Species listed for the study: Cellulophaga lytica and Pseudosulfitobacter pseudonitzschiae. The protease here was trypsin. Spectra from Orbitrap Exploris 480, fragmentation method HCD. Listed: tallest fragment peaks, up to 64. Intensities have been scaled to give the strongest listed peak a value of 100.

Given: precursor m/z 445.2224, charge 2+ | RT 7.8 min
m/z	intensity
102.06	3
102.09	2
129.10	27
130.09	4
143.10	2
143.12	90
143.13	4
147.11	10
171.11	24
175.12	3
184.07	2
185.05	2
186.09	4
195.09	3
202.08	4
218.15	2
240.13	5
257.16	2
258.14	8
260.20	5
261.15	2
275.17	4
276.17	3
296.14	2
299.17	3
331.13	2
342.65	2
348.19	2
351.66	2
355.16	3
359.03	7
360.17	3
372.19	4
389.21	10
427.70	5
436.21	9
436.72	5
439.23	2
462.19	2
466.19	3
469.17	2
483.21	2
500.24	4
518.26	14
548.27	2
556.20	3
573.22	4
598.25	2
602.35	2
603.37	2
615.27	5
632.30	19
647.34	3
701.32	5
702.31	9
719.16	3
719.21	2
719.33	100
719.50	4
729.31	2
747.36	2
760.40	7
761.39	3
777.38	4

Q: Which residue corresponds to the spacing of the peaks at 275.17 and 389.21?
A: The gap is 114.04, which matches asparagine (N), residue mass 114.04.

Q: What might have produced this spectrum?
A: GLSNENQK (99%)

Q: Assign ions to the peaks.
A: 102.06: immonium E; 129.10: y1-H2O; 130.09: y1-NH3; 143.12: a2; 147.11: y1; 171.11: b2; 184.07: SN-H2O internal; 202.08: SN internal; 240.13: b3-H2O; 257.16: y2-H2O; 258.14: b3; 275.17: y2; 331.13: SNE internal; 351.66: y6-NH3^2; 355.16: b4-NH3; 360.17: y6^2; 372.19: b4; 389.21: y3; 436.21: prec-H2O^2; 500.24: y4-H2O; 518.26: y4; 598.25: b6-NH3; 615.27: b6; 632.30: y5; 701.32: y6-H2O; 702.31: y6-NH3; 719.33: y6